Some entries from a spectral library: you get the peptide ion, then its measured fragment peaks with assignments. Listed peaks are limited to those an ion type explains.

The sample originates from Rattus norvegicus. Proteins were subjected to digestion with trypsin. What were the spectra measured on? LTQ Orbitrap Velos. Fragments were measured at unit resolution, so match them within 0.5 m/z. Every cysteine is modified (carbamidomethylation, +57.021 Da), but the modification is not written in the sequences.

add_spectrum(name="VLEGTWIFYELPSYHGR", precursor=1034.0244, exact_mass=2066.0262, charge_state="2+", mz=[668.35,716.40,717.43,829.52,830.51,928.10,958.58,1121.49,1122.57,1268.66,1269.59,1381.72,1382.73,1567.80], h=[117,1000,392,427,136,299,311,552,452,408,173,469,287,158], annotation=["b6-H2O","y6","y6 13C","y7","y7 13C","y15^2","y8","y9","y9 13C","y10","y10 13C","y11","y11 13C","y12"])
ID confidence: 99%